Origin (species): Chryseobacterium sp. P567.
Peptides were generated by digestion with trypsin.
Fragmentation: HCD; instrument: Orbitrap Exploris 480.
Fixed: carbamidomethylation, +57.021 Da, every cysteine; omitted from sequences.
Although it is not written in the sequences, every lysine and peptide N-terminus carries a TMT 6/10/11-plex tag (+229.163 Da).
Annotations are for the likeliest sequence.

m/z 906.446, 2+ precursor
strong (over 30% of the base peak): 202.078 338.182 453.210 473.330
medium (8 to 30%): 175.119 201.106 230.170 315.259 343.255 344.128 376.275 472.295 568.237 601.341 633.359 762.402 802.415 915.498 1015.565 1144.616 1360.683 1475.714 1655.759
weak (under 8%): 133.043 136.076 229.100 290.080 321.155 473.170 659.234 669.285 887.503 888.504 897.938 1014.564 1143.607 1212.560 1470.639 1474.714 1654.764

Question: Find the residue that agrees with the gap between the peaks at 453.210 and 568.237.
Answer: The gap comes to 115.027. The residue that fits is asparagine (N) with deamidation, residue mass 115.027.

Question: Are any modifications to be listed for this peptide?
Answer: Yes. Mods: deamidation on N10.

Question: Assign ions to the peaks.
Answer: 338.182 [y2+] | 453.210 [y3+] | 230.170 [whole tag] | 802.415 [b5+] | 915.498 [b6+] | 175.119 [y1+] | 315.259 [a1+] | 343.255 [b1+] | 1015.565 [b7+ iso1] | 568.237 [y4+] | 601.341 [b3+] | 472.295 [b2+] | 1014.564 [b7+] | 321.155 [y2-NH3+] | 1474.714 [b11+] | 897.938 [precursor-NH3++] | 136.076 [imm(Y)] | 669.285 [y5+] | 1143.607 [b8+] | 887.503 [a6+]

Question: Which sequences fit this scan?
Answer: IEESNIVETN[Deamidated]DYR
Confidence: 0.99
Close rivals: nothing close

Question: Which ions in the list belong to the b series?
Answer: b1, b2, b3, b5, b6, b7, b8 and b11.

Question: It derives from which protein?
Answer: ABC transporter ATPase (EG352_13745, A0AAD0Z0R7, Chryseobacterium indologenes), residues 3 to 15; the same sequence is also encoded elsewhere (other genes: 2).

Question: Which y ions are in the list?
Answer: y1, y2, y3, y4 and y5.

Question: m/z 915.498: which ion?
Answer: At m/z 915.498: b6+, corresponding to the first 6 residues (IEESNI), charge 1+.